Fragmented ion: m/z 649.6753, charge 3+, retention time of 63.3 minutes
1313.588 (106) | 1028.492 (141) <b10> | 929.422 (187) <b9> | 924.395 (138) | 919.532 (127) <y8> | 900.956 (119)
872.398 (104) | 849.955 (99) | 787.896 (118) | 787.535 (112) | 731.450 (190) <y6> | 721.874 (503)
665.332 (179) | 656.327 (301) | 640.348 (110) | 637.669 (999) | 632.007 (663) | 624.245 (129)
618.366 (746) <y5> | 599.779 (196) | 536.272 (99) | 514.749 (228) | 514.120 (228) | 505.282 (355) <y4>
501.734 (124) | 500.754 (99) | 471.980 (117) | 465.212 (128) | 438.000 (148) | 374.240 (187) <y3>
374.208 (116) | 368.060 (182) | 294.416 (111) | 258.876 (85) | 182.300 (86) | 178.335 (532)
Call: SAVDNVVEDVSTIIMNIK
Assignment confidence: 90%
PTMs: none
Theoretical neutral mass: 1946.0030 Da
Precursor error: +0.5 ppm
Intensity explained: 24%
Cleavages seen: 6 of 17
Precursor neutral mass: 1946.004 Da
Specificity: one end was not made by the enzyme
Order not fixed by the main ion series: S1-D9, S11-T12, N16-K18

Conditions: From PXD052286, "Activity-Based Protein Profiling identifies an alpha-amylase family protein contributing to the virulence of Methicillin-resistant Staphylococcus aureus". The sample is from Staphylococcus aureus. Live cells labelled with biotinylated probes (2 µM) or DMSO, lysed in RIPA, streptavidin enrichment, on-bead trypsin digestion, C18 cleanup; nanoLC C18 60 min gradient, Orbitrap Exploris 480 DDA Top20; Proteome Discoverer 2.5. Conditions of this sample: strain: USA300 JE2; material: cells; medium: tryptic soy agar with 100 mM MgCl2; time: 24 h growth; extract: streptavidin enrichment of probe-labelled proteins. The proteins underwent trypsin digestion. Fragmentation mode: CID.